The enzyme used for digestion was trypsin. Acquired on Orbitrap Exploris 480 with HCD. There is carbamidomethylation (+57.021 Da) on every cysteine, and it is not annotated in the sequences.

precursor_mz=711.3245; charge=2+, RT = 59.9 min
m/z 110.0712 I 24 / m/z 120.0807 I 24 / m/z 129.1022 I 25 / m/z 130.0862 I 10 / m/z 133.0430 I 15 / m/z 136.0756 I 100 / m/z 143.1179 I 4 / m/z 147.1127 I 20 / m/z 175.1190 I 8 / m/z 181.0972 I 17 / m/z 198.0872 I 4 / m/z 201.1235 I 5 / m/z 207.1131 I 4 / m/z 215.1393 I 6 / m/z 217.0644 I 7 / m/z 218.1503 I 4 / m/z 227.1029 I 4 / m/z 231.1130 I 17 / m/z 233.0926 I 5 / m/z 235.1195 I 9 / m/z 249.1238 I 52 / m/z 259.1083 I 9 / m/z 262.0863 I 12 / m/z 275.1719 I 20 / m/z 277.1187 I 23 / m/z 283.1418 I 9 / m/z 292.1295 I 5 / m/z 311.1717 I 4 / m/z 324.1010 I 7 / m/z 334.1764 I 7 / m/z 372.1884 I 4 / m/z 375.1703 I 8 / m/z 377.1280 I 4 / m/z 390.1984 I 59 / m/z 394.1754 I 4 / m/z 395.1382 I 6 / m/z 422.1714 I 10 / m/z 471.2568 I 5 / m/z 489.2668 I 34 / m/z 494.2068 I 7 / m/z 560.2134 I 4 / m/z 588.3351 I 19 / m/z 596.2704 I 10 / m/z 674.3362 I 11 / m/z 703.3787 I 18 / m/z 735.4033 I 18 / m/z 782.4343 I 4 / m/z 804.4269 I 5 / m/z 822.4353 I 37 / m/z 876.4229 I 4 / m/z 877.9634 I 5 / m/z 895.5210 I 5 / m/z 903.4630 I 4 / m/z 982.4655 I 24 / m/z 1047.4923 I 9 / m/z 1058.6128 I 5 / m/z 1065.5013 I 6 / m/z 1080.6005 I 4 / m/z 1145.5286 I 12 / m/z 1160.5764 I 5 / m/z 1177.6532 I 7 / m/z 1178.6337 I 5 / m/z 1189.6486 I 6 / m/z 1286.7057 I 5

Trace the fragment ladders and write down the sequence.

The precursor at m/z 711.3245, charge 2+, has a neutral mass of 1420.634 Da.

Here is the y series, read from the C-terminus and starting from water plus a proton (19.018):
y1 147.1127: +128.0949 = K
y2 218.1503: +71.0376 = A
y3 275.1719: +57.0216 = G
y4 390.1984: +115.0265 = maybe D
y5 489.2668: +99.0684 = V
y6 588.3351: +99.0683 = V
y7 735.4033: +147.0682 = F
y8 822.4353: +87.0320 = S
y9 982.4655: +160.0302 = C(+57.02)
y10 1145.5286: +163.0631 = Y
From: last y ion; to: whole peptide (MH+); difference: 276.11 = a gap (could be E + F, in either order)

Partial sequence: (276.11 Da)YCSFVV(115.0265 Da)GAK.

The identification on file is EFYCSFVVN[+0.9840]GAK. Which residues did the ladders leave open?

276.11 Da is EF, whose residues add up to 276.111.
115.0265 Da is N[+0.9840], whose residues add up to 115.027.
Its calculated mass is 1420.633 Da, and the precursor gives 1420.634.

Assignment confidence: 99%
Fragment matches:
  120.0807 immonium F
  129.1022 y1-18
  130.0862 y1-17
  133.0430 immonium C(cam)
  136.0756 immonium Y
  147.1127 y1
  201.1235 y2-17
  218.1503 y2
  249.1238 a2
  259.1083 b2-18
  275.1719 y3
  277.1187 b2
  324.1010 int. YC
  334.1764 int. SFV
  372.1884 y4-18
  377.1280 int. CSF-18
  390.1984 y4
  395.1382 int. CSF
  422.1714 b3-18
  489.2668 y5
  494.2068 int. CSFV
  588.3351 y6
  735.4033 y7
  804.4269 y8-18
  822.4353 y8
  982.4655 y9
  1145.5286 y10